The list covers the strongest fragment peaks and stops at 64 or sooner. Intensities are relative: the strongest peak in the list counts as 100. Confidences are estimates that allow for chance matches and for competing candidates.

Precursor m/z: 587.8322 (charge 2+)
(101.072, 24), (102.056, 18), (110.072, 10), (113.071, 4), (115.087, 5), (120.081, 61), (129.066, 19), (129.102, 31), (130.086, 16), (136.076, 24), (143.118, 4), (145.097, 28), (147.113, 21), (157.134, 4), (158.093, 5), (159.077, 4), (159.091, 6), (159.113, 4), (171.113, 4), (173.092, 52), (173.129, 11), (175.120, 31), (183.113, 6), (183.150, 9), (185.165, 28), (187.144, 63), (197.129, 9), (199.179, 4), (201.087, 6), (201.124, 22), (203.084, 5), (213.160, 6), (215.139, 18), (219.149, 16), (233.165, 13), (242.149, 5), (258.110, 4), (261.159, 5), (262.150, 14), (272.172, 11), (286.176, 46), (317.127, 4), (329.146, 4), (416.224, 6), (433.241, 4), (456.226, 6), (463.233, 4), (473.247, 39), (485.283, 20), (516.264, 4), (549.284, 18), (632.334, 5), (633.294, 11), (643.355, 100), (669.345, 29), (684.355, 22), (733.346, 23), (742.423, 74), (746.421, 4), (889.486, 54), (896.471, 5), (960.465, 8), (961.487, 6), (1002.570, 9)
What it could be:
1. TALFVGLGPSGR (prob. 0.99)
Modifications: none | Theoretical neutral mass: 1173.6506 Da | Precursor mass error: -0.6 ppm | Matched intensity: 48% | Bonds covered: 7 of 11 | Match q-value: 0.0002 | From protein: Splicing factor TSR1 (Tb08.12O16.540, Q57YE1) | Residues: 136-147 | Species: Trypanosoma brucei
Labelled peaks:
immonium F	120.081
internal-GL-28	143.118
a2	145.097
y1-17	158.093
internal-GL	171.113
b2	173.092
y1	175.120
internal-LF-28	233.165
internal-LF	261.159
b3	286.176
y4	416.224
b4	433.241
y5-17	456.226
y5	473.247
y7	643.355
y8	742.423
y9	889.486
y10	1002.570

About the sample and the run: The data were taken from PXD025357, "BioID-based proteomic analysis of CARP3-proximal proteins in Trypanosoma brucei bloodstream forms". The sample was sourced from Trypanosoma brucei. Experimental condition: material: cells; time: bloodstream form. Digestion enzyme: trypsin. Data acquired on Q Exactive. The software merged each recognised isotope cluster into one peak at charge 1.